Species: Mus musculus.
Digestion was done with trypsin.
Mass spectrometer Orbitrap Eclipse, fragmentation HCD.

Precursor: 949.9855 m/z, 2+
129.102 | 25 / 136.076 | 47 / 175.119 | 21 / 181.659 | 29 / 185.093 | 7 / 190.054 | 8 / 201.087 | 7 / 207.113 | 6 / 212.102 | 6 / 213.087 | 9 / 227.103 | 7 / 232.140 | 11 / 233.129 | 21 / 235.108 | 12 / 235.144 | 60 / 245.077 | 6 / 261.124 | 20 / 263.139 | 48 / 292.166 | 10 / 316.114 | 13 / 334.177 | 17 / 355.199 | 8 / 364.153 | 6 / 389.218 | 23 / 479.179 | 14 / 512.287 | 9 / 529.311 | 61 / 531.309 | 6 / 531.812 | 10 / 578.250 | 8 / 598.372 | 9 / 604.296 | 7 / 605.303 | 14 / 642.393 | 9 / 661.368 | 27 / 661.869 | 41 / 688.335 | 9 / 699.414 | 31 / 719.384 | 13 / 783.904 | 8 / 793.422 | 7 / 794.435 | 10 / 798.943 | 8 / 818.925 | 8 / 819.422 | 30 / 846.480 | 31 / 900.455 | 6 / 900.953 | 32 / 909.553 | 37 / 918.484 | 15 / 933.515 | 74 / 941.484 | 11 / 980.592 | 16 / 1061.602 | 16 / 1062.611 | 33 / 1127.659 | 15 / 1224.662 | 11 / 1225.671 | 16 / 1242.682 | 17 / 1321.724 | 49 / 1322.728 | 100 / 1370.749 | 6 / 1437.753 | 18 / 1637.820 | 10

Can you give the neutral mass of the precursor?
With 1.00728 as the proton mass, (m/z − 1.00728) × 2 = 1897.956 Da.

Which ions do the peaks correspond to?
ion	m/z
y1 +R	175.119
y2 +G	232.140
y5 +PSI	529.311
y6 +L	642.393
y7 +G	699.414
y8 +F	846.480
y9 +S	933.515
y10 +K	1061.602
y10²⁺	531.309
y11 +Y	1224.662
y12 +P	1321.724
y12²⁺	661.368
y15²⁺ +AED	818.925
y16²⁺ +Y	900.455
b2 +VY	263.139
b3 +A	334.177
b5 +ED	578.250
y5-NH3	512.287
a2	235.144
precursor-NH3²⁺	941.484
int(PS)	185.093
int(AE)	201.087
int(YA-CO)	207.113
int(DP)	213.087
int(PY-CO)	233.129
int(YA)	235.108
int(ED)	245.077
int(PY)	261.124
int(YK)	292.166
int(AED)	316.114
int(GLPS)	355.199
int(YAE)	364.153
int(PYK)	389.218
int(YAED)	479.179
Y immonium	136.076
y12²⁺ isotope	661.869
y11 isotope	1225.671

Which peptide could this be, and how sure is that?
1. VYAEDPYKSFGLPSIGR, probability 99%

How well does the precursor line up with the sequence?
The calculated value is m/z 949.9860, and the resulting error is -0.5 ppm.

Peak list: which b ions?
b2, b3 and b5.

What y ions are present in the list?
y1, y2, y5, y6, y7, y8, y9, y10, y11, y12, y15 and y16.

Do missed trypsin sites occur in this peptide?
It contains 1, located after K8.